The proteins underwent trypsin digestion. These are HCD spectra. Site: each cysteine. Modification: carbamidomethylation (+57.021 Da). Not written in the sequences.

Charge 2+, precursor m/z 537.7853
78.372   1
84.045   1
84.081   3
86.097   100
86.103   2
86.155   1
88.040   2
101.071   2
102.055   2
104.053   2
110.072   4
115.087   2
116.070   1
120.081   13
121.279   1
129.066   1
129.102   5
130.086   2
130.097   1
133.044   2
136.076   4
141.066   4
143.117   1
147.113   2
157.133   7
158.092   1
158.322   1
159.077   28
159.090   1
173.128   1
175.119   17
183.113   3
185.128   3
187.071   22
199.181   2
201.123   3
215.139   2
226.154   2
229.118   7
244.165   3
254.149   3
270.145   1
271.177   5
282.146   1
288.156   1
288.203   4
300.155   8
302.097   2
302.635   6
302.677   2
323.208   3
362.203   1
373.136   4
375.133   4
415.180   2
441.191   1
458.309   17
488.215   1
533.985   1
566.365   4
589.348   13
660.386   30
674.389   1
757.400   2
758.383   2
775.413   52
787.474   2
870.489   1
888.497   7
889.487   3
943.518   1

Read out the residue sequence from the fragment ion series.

Precursor m/z = 537.7853, charge = 2+, neutral mass = 1073.556 Da.

Here is the y series, read from the C-terminus and starting from water plus a proton (19.018):
y1 175.119: +156.101 = R
y2 288.203: +113.084 = L/I
y4 458.309: +170.106 = a gap, perhaps A + V, or G + L/I
y5 589.348: +131.039 = M
y6 660.386: +71.038 = A
y7 775.413: +115.027 = D
y8 888.497: +113.084 = L/I
Spacing between the final y ion and MH+: 186.07 = a gap, perhaps W, or A + D, or E + G

b ions in order from the N-terminus, measured from a proton (1.007):
b(n) 187.071: +186.064 = a gap, perhaps W, or A + D, or E + G
b(n) 300.155: +113.084 = L/I
b(n) 415.180: +115.025 = D

These steps get as far as <gap 186.064>LDAM<gap 170.106>LR, leaving the gaps open. Read L as L or I.

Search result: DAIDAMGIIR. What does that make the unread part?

The gap of 186.064 is DA, calculated 186.064.
The gap of 170.106 is GI, calculated 170.106.
Whole peptide: calculated 1073.554 Da, measured 1073.556.

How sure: secure
Ions assigned: {"86.097": "L/I immonium", "88.040": "a1", "104.053": "M immonium", "157.133": "internal-AI-CO", "158.092": "y1-NH3", "159.077": "a2", "175.119": "y1", "185.128": "internal-AI", "187.071": "b2", "201.123": "internal-ID-CO", "229.118": "internal-ID", "271.177": "y2-NH3", "282.146": "b3-H2O", "288.203": "y2", "300.155": "b3", "375.133": "internal-DAMG", "415.180": "b4", "458.309": "y4", "589.348": "y5", "660.386": "y6", "757.400": "y7-H2O", "758.383": "y7-NH3", "775.413": "y7", "870.489": "y8-H2O", "888.497": "y8"}